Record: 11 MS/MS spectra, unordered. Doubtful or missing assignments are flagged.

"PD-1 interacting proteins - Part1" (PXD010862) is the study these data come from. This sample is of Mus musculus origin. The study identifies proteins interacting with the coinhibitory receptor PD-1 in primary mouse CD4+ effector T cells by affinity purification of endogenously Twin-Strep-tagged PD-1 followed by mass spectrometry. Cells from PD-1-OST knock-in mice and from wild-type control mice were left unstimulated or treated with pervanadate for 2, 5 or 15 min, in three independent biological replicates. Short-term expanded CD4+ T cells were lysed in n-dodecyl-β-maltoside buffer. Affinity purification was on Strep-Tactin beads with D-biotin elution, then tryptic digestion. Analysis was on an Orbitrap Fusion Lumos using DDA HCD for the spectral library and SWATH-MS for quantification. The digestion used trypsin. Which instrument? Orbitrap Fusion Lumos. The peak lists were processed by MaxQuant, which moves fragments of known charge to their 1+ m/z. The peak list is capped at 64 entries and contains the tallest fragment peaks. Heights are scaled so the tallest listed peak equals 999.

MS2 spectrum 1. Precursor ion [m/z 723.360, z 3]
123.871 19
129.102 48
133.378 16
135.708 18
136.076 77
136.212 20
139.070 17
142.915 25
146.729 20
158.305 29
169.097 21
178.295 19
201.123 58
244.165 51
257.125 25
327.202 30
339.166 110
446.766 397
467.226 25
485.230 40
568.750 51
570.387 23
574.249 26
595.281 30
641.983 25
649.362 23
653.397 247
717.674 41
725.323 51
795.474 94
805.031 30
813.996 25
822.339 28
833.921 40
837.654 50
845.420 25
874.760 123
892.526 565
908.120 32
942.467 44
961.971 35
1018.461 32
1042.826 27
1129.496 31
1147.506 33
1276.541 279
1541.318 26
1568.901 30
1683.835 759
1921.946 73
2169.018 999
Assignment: unassigned

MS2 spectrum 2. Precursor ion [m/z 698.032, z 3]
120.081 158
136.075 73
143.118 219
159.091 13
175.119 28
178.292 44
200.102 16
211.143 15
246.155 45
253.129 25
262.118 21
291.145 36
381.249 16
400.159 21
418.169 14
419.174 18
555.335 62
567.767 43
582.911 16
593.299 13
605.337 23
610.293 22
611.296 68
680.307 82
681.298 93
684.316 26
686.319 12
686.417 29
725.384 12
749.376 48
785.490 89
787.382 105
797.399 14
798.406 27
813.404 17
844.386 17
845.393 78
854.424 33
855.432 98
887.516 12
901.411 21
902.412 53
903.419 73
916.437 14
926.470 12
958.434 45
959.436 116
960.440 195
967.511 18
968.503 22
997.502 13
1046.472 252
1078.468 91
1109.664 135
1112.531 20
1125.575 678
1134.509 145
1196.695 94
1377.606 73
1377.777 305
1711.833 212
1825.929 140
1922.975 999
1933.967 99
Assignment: [Carbamidomethyl]-IPLSQEEIPLQGHAFEAR (very low, 30%)
Marked peaks:
120.081 158 imm(F)
136.075 73 ?
143.118 219 a1
159.091 13 ?
175.119 28 y1
178.292 44 ?
200.102 16 ?
211.143 15 ?
246.155 45 y2
253.129 25 ?
262.118 21 ?
291.145 36 ?
381.249 16 b3
400.159 21 ?
418.169 14 ?
419.174 18 ?
555.335 62 ?
567.767 43 ?
582.911 16 ?
593.299 13 y5
605.337 23 ?
610.293 22 ?
611.296 68 ?
680.307 82 ?
681.298 93 ?
684.316 26 int. PLSQEE
686.319 12 ?
686.417 29 ?
725.384 12 b6
749.376 48 ?
785.490 89 ?
787.382 105 y7
797.399 14 ?
798.406 27 ?
813.404 17 ?
844.386 17 ?
845.393 78 ?
854.424 33 b7
855.432 98 ?
887.516 12 ?
901.411 21 ?
902.412 53 ?
903.419 73 ?
916.437 14 ?
926.470 12 ?
958.434 45 ?
959.436 116 ?
960.440 195 ?
967.511 18 b8
968.503 22 ?
997.502 13 ?
1046.472 252 ?
1078.468 91 ?
1109.664 135 ?
1112.531 20 ?
1125.575 678 y10
1134.509 145 ?
1196.695 94 ?
1377.606 73 ?
1377.777 305 ?
1711.833 212 y15
1825.929 140 ?
1922.975 999 ?
1933.967 99 ?

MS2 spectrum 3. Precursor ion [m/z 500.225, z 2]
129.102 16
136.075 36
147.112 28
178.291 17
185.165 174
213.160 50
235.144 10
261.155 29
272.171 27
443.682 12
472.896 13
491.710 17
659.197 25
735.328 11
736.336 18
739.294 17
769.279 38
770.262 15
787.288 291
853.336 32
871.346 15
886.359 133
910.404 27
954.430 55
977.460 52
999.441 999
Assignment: LVEDMENK and a sodium ion in place of a proton (+21.982 Da), position not fixed by the fragments (fairly high, 90%)
Source protein: F-actin-capping protein subunit beta (Capzb, P47757)
Protein positions: 216-223
Marked peaks:
129.102 16 y1-H2O
136.075 36 ?
147.112 28 y1
178.291 17 ?
185.165 174 a2
213.160 50 b2
235.144 10 ?
261.155 29 y2
272.171 27 ?
443.682 12 y7(2+)
472.896 13 ?
491.710 17 p-NH3(2+)
659.197 25 ?
735.328 11 ?
736.336 18 ?
739.294 17 b6
769.279 38 y6-H2O
770.262 15 y6-NH3
787.288 291 y6
853.336 32 b7
871.346 15 ?
886.359 133 y7
910.404 27 ?
954.430 55 ?
977.460 52 ?
999.441 999 p

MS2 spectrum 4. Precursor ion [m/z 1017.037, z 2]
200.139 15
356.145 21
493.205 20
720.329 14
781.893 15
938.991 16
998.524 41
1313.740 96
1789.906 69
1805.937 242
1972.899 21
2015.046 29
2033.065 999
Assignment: QVANSKPPRYEFLW[Oxidation]GPK (very low, 35%)
Marked peaks:
200.139 15 a2
356.145 21 ?
493.205 20 ?
720.329 14 ?
781.893 15 ?
938.991 16 ?
998.524 41 ?
1313.740 96 ?
1789.906 69 b15
1805.937 242 y15
1972.899 21 ?
2015.046 29 ?
2033.065 999 p

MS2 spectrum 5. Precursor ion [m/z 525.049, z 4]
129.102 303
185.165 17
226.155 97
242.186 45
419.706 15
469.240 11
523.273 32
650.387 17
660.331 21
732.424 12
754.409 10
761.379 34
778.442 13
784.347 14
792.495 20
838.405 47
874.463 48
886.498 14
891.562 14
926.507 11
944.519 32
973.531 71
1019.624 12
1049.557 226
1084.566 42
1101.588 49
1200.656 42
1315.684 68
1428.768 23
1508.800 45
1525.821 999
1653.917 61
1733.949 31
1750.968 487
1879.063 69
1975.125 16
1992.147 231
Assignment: LKPKPIDVQVITH[Carbamidomethyl]HMQR (very low, 15%); else LKPKPIDVQVITHH[Carbamidomethyl]MQR (very low, 15%); else LKPKPIDVQVITHHM[Carbamidomethyl]QR (very low, 10%)
The fragments leave the site open.
Marked peaks (top candidate):
129.102 303 ?
185.165 17 ?
226.155 97 ?
242.186 45 b2
419.706 15 ?
469.240 11 ?
523.273 32 ?
650.387 17 ?
660.331 21 ?
732.424 12 ?
754.409 10 ?
761.379 34 ?
778.442 13 ?
784.347 14 ?
792.495 20 b7
838.405 47 ?
874.463 48 ?
886.498 14 ?
891.562 14 b8
926.507 11 ?
944.519 32 ?
973.531 71 ?
1019.624 12 b9
1049.557 226 ?
1084.566 42 ?
1101.588 49 ?
1200.656 42 ?
1315.684 68 ?
1428.768 23 ?
1508.800 45 ?
1525.821 999 ?
1653.917 61 ?
1733.949 31 ?
1750.968 487 ?
1879.063 69 ?
1975.125 16 ?
1992.147 231 ?

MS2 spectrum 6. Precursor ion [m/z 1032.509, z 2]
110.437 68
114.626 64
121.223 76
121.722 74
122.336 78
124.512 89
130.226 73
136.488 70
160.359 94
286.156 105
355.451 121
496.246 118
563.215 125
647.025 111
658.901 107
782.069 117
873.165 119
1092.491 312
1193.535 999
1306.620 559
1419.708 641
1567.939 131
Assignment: no reliable match

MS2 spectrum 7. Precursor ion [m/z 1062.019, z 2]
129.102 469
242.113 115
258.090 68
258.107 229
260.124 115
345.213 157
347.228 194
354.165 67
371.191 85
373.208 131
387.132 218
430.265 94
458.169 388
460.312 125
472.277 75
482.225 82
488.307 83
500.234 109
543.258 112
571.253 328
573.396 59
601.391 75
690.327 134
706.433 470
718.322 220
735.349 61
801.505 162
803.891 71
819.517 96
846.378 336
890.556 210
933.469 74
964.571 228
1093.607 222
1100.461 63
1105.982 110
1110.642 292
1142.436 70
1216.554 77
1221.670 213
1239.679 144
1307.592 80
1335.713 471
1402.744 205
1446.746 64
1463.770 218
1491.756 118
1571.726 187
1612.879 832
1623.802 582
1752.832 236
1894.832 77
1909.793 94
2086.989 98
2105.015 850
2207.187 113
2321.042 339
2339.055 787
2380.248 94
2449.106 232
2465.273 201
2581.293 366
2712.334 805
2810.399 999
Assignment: QEIEC[Carbamidomethyl]QNQEYS[Formyl]LLLSIK (fairly high, 85%)
Mods: carbamidomethylation on C5 and formylation on S11
Molecular formula: C91H147N23O33S
Monoisotopic mass: 2122.0252 Da
Source protein: Keratin, type I cytoskeletal 9 (KRT9, P35527)
Protein positions: 428-444
Marked peaks:
129.102 469 y1-H2O
242.113 115 ?
258.090 68 ?
258.107 229 b2
260.124 115 ?
345.213 157 ?
347.228 194 y3
354.165 67 b3-NH3
371.191 85 b3
373.208 131 ?
387.132 218 ?
430.265 94 ?
458.169 388 ?
460.312 125 y4
472.277 75 ?
482.225 82 b4-H2O
488.307 83 ?
500.234 109 b4
543.258 112 ?
571.253 328 ?
573.396 59 y5
601.391 75 ?
690.327 134 ?
706.433 470 ?
718.322 220 ?
735.349 61 ?
801.505 162 y7
803.891 71 y13-NH3(2+)
819.517 96 ?
846.378 336 ?
890.556 210 ?
933.469 74 y15(2+)
964.571 228 y8
1093.607 222 y9
1100.461 63 ?
1105.982 110 ?
1110.642 292 ?
1142.436 70 b9-NH3
1216.554 77 ?
1221.670 213 y10
1239.679 144 ?
1307.592 80 ?
1335.713 471 y11
1402.744 205 ?
1446.746 64 y12-NH3
1463.770 218 y12
1491.756 118 ?
1571.726 187 ?
1612.879 832 ?
1623.802 582 y13
1752.832 236 y14
1894.832 77 ?
1909.793 94 ?
2086.989 98 ?
2105.015 850 ?
2207.187 113 ?
2321.042 339 ?
2339.055 787 ?
2380.248 94 ?
2449.106 232 ?
2465.273 201 ?
2581.293 366 ?
2712.334 805 ?
2810.399 999 ?

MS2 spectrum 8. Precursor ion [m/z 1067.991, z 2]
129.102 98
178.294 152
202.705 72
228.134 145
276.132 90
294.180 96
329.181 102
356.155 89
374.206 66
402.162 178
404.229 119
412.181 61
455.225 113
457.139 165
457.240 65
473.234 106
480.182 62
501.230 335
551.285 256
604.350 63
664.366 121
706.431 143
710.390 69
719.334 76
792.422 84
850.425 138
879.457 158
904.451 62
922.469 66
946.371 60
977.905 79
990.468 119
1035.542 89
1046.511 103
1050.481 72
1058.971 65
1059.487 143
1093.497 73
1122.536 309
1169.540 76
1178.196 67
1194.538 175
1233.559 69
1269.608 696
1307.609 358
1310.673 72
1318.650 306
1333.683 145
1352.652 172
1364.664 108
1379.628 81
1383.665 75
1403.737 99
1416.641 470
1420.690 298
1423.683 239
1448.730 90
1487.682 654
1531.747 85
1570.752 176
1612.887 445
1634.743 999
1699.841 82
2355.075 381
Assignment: ATS[Formyl]NVFAM[Oxidation]FDQSQIQEFK (low, 45%); else AT[Formyl]SNVFAM[Oxidation]FDQSQIQEFK (low, 40%)
The fragments leave the site open.
Marked peaks (top candidate):
129.102 98 y1-H2O
178.294 152 ?
202.705 72 ?
228.134 145 ?
276.132 90 ?
294.180 96 y2
329.181 102 int. SQI
356.155 89 ?
374.206 66 ?
402.162 178 b4
404.229 119 ?
412.181 61 ?
455.225 113 ?
457.139 165 ?
457.240 65 int. QSQI
473.234 106 a5
480.182 62 ?
501.230 335 b5
551.285 256 y4
604.350 63 ?
664.366 121 y5
706.431 143 ?
710.390 69 ?
719.334 76 b7
792.422 84 y6
850.425 138 ?
879.457 158 y7
904.451 62 ?
922.469 66 ?
946.371 60 ?
977.905 79 ?
990.468 119 ?
1035.542 89 ?
1046.511 103 ?
1050.481 72 ?
1058.971 65 ?
1059.487 143 ?
1093.497 73 ?
1122.536 309 y9
1169.540 76 ?
1178.196 67 ?
1194.538 175 ?
1233.559 69 ?
1269.608 696 y10
1307.609 358 ?
1310.673 72 ?
1318.650 306 ?
1333.683 145 ?
1352.652 172 y11-CH4SO
1364.664 108 ?
1379.628 81 ?
1383.665 75 ?
1403.737 99 ?
1416.641 470 y11
1420.690 298 ?
1423.683 239 y12-CH4SO
1448.730 90 ?
1487.682 654 y12
1531.747 85 ?
1570.752 176 y13-CH4SO
1612.887 445 ?
1634.743 999 y13
1699.841 82 ?
2355.075 381 ?

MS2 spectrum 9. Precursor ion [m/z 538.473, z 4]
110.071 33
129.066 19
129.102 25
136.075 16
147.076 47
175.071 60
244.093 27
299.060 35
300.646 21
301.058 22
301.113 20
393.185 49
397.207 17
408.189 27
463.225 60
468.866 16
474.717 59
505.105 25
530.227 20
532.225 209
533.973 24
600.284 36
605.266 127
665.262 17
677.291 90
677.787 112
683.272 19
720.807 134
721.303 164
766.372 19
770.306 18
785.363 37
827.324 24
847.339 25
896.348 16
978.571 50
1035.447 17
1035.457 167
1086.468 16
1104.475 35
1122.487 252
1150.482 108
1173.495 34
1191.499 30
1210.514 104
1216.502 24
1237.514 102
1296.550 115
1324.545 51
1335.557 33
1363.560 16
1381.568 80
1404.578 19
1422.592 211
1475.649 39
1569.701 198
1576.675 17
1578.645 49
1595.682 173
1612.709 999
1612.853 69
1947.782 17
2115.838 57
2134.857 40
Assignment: GEQHGSSSGSSS[Formyl]SYGQHGSGSR (very low, 15%); else GEQHGSSSGSSSS[Formyl]YGQHGSGSR (very low, 10%); else GEQHGSSSGSS[Formyl]SSYGQHGSGSR (very low, 10%)
The fragments leave the site open.
Marked peaks (top candidate):
110.071 33 imm(H)
129.066 19 ?
129.102 25 ?
136.075 16 imm(Y)
147.076 47 ?
175.071 60 ?
244.093 27 ?
299.060 35 ?
300.646 21 y6(2+)
301.058 22 ?
301.113 20 ?
393.185 49 y8(2+)
397.207 17 ?
408.189 27 ?
463.225 60 y5
468.866 16 ?
474.717 59 y9(2+)
505.105 25 ?
530.227 20 ?
532.225 209 ?
533.973 24 p-H2O(4+)
600.284 36 y6
605.266 127 ?
665.262 17 b7-H2O
677.291 90 ?
677.787 112 ?
683.272 19 b7
720.807 134 ?
721.303 164 ?
766.372 19 ?
770.306 18 b8
785.363 37 y8
827.324 24 b9
847.339 25 ?
896.348 16 b10-H2O
978.571 50 ?
1035.447 17 ?
1035.457 167 y10
1086.468 16 ?
1104.475 35 ?
1122.487 252 ?
1150.482 108 y11
1173.495 34 ?
1191.499 30 ?
1210.514 104 ?
1216.502 24 ?
1237.514 102 y12
1296.550 115 ?
1324.545 51 y13
1335.557 33 ?
1363.560 16 y14-H2O
1381.568 80 y14
1404.578 19 ?
1422.592 211 ?
1475.649 39 ?
1569.701 198 ?
1576.675 17 ?
1578.645 49 ?
1595.682 173 ?
1612.709 999 ?
1612.853 69 ?
1947.782 17 y20-NH3
2115.838 57 ?
2134.857 40 ?

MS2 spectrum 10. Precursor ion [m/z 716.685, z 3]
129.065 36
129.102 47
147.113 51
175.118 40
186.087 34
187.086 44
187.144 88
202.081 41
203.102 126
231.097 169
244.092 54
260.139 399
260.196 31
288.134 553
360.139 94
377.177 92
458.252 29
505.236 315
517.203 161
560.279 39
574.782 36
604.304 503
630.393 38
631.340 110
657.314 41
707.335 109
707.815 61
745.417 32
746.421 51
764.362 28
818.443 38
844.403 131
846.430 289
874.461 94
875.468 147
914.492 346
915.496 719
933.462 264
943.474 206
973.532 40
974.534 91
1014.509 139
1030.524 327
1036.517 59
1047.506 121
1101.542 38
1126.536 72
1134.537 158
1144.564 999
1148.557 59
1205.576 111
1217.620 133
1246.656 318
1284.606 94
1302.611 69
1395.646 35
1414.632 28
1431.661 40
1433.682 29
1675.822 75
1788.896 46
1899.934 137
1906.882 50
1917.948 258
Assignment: TEELNKEVASNSELVQS[Formyl]SR (low, 45%); else TEELNKEVASNSELVQSS[Formyl]R (low, 45%)
The fragments leave the site open.
Source protein: Keratin, type I cytoskeletal 16 (KRT16, P08779)
Protein positions: 312-330
Marked peaks (top candidate):
129.065 36 ?
129.102 47 ?
147.113 51 ?
175.118 40 y1
186.087 34 ?
187.086 44 ?
187.144 88 ?
202.081 41 int. SN
203.102 126 a2
231.097 169 b2
244.092 54 int. QS[Formyl]
260.139 399 ?
260.196 31 ?
288.134 553 ?
360.139 94 b3
377.177 92 y3
458.252 29 ?
505.236 315 y4
517.203 161 ?
560.279 39 ?
574.782 36 ?
604.304 503 y5
630.393 38 ?
631.340 110 ?
657.314 41 ?
707.335 109 ?
707.815 61 b13-NH3(2+)
745.417 32 ?
746.421 51 ?
764.362 28 b14-NH3(2+)
818.443 38 ?
844.403 131 b7
846.430 289 y7
874.461 94 ?
875.468 147 ?
914.492 346 ?
915.496 719 ?
933.462 264 y8
943.474 206 b8
973.532 40 ?
974.534 91 ?
1014.509 139 b9
1030.524 327 ?
1036.517 59 ?
1047.506 121 y9
1101.542 38 b10
1126.536 72 ?
1134.537 158 y10
1144.564 999 ?
1148.557 59 ?
1205.576 111 y11
1217.620 133 ?
1246.656 318 ?
1284.606 94 b12-H2O
1302.611 69 b12
1395.646 35 ?
1414.632 28 b13-NH3
1431.661 40 b13
1433.682 29 y13
1675.822 75 y15
1788.896 46 y16
1899.934 137 y17-H2O
1906.882 50 ?
1917.948 258 y17

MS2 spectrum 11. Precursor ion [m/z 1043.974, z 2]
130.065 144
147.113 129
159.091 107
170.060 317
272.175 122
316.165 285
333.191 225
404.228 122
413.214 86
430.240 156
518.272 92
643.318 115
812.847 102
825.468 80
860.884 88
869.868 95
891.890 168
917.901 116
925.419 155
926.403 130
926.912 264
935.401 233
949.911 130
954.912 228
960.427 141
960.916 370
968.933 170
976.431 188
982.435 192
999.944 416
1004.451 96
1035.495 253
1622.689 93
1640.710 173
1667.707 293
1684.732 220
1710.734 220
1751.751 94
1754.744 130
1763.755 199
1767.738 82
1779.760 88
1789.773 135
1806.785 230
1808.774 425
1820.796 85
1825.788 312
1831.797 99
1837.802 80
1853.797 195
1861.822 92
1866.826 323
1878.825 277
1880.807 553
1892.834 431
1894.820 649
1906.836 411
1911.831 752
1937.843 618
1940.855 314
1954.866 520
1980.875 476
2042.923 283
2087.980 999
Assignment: INTQWLLTSGTTEANAWK + an iron(III) ion in place of three protons (+52.911 Da) (site open) (low, 40%)
Marked peaks:
130.065 144 ?
147.113 129 y1
159.091 107 imm(W)
170.060 317 ?
272.175 122 ?
316.165 285 y2-NH3
333.191 225 y2
404.228 122 y3
413.214 86 ?
430.240 156 ?
518.272 92 y4
643.318 115 b5
812.847 102 ?
825.468 80 ?
860.884 88 ?
869.868 95 ?
891.890 168 ?
917.901 116 ?
925.419 155 ?
926.403 130 ?
926.912 264 ?
935.401 233 ?
949.911 130 ?
954.912 228 ?
960.427 141 ?
960.916 370 ?
968.933 170 ?
976.431 188 ?
982.435 192 ?
999.944 416 ?
1004.451 96 ?
1035.495 253 ?
1622.689 93 ?
1640.710 173 ?
1667.707 293 ?
1684.732 220 ?
1710.734 220 ?
1751.751 94 ?
1754.744 130 b16
1763.755 199 ?
1767.738 82 ?
1779.760 88 ?
1789.773 135 ?
1806.785 230 ?
1808.774 425 ?
1820.796 85 ?
1825.788 312 ?
1831.797 99 ?
1837.802 80 ?
1853.797 195 ?
1861.822 92 ?
1866.826 323 ?
1878.825 277 ?
1880.807 553 ?
1892.834 431 ?
1894.820 649 ?
1906.836 411 ?
1911.831 752 ?
1937.843 618 ?
1940.855 314 ?
1954.866 520 ?
1980.875 476 ?
2042.923 283 ?
2087.980 999 ?